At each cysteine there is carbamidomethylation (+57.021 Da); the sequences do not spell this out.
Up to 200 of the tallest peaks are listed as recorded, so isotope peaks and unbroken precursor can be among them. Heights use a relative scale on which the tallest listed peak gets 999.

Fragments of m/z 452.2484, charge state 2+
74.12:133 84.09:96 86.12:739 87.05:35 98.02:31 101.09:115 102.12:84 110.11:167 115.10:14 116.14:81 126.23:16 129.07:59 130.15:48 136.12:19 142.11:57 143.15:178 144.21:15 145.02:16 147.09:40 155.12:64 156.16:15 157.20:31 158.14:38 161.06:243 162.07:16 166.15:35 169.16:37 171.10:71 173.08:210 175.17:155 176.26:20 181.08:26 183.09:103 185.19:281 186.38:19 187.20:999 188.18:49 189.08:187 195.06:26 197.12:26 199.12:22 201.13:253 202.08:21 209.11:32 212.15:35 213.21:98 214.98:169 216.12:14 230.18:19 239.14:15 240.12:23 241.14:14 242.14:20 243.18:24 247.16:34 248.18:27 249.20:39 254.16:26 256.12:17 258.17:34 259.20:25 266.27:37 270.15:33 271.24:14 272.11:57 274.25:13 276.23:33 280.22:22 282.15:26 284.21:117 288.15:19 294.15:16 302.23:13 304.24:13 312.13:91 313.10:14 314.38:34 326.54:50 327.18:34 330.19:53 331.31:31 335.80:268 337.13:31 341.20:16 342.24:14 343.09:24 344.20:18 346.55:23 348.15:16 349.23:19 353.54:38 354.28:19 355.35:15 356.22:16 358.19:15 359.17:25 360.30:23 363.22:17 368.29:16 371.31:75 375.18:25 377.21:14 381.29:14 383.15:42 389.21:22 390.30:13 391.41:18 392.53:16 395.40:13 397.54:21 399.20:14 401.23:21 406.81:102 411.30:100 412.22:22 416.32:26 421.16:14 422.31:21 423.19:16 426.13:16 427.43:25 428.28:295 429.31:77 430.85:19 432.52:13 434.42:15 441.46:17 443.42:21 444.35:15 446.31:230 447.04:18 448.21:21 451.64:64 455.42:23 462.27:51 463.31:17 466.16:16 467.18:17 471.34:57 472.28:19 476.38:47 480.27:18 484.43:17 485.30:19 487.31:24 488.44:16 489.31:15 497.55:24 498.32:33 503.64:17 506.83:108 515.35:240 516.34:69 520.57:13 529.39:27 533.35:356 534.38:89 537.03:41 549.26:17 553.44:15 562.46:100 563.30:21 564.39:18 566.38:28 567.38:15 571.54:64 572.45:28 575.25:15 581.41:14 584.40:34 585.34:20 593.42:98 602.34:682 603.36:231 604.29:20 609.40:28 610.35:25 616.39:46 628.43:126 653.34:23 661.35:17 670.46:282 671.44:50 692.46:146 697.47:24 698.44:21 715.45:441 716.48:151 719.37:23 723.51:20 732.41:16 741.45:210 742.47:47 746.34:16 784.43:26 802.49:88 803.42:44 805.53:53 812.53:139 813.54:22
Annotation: 175.17 y1 +R, 428.28 y4 +PGV, 515.35 y5 +S, 602.34 y6 +S, 715.45 y7 +L, 802.49 y8 +S, 189.08 b2 +TS, 389.21 b4 +LS, 158.14 y1-NH3, 411.30 y4-NH3, 498.32 y5-NH3, 697.47 y7-H2O, 784.43 y8-H2O, 171.10 b2-H2O, 284.21 b3-H2O, 74.12 a1, 161.06 a2, 86.12 immonium L/I, 412.22 y4-NH3 M+1, 429.31 y4 M+1, 516.34 y5 M+1, 603.36 y6 M+1, 716.48 y7 M+1, 803.42 y8 M+1
Hits: {"TSLSSPGVR": "high, 99%"}
PTMs: none; Elemental formula: C37H66N12O14; Monoisotopic mass: 902.4821 Da; Matched intensity: 32%; Bond coverage: 6 of 8; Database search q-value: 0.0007; Organism: Toxoplasma gondii

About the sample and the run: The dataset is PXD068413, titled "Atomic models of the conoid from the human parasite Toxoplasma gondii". Sampled organism(s): Toxoplasma gondii. The proteins were cleaved with trypsin. These spectra were measured on Orbitrap Eclipse. Expect fragment mass errors of up to 0.5 m/z.